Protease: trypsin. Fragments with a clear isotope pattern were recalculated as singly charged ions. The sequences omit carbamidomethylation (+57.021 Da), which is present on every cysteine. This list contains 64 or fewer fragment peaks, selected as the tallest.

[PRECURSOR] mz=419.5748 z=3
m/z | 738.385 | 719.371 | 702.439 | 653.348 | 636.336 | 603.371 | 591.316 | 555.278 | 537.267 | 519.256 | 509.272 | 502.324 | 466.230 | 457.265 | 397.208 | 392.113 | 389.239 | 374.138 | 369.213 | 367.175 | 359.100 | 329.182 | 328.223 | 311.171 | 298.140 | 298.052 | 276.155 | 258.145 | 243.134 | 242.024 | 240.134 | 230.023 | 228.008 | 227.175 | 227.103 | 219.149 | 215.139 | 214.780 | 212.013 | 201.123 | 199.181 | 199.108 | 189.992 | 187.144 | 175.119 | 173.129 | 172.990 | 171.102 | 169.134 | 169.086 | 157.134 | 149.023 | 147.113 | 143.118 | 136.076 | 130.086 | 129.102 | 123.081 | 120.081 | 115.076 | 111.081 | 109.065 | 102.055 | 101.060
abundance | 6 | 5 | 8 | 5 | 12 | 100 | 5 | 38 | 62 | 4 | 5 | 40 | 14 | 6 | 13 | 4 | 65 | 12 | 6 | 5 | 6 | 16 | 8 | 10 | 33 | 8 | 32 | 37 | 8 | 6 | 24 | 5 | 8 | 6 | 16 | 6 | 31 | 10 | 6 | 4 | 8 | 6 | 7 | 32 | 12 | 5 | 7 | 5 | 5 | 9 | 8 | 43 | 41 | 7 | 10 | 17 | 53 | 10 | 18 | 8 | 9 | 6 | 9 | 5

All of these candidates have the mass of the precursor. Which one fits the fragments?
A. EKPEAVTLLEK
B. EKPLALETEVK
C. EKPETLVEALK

(A)
b and y ions with a match: 8 for A, 2 for B and 2 for C.

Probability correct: 0.99
Peak identities: 603.371 y5 | 389.239 y3 | 537.267 b5-H2O | 129.102 y1-H2O | 147.113 y1 | 502.324 y4 | 555.278 b5 | 258.145 b2 | 298.140 int PEA | 276.155 y2 | 187.144 int TL-CO | 215.139 int TL | 240.134 b2-H2O | 130.086 y1-NH3 | 227.103 int PE | 466.230 b4-H2O | 397.208 int PEAV | 636.336 b6-H2O | 102.055 a1 | 328.223 int TLL | 243.134 int LE | 199.181 int LL-CO | 702.439 y6 | 227.175 int LL | 199.108 int PE-CO | 457.265 int TLLE | 173.129 int VT-CO | 201.123 int VT